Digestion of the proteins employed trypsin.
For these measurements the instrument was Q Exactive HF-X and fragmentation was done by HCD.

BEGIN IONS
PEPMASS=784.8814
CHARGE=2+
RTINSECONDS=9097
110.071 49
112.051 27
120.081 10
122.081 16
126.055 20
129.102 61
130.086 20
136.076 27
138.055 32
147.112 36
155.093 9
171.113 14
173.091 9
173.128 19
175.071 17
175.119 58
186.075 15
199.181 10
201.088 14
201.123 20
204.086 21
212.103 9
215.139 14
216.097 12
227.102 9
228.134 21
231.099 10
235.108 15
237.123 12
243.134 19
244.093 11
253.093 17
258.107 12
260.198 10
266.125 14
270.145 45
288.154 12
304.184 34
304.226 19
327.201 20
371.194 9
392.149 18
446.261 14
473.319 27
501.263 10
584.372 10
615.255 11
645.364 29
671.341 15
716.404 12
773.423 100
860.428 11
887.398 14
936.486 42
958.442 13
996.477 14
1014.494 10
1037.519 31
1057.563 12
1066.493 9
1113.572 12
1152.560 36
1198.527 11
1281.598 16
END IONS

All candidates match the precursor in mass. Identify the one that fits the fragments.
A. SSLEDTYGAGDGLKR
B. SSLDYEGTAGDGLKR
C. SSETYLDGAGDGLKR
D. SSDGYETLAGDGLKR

Pick A, SSLEDTYGAGDGLKR. How many b and y ions does each candidate match? 11 for A, 7 for B, 7 for C and 5 for D.

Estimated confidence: 99%
Matched peaks: 175.119 [y_1]; 473.319 [y_4]; 645.364 [y_6]; 716.404 [y_7]; 773.423 [y_8]; 936.486 [y_9]; 1037.519 [y_10]; 1152.560 [y_11]; 1281.598 [y_12]; 175.071 [b_2]; 288.154 [b_3]; 270.145 [b_3-18]; 615.255 [b_6-18]; 244.093 [int(AGD)]; 136.076 [immonium Y]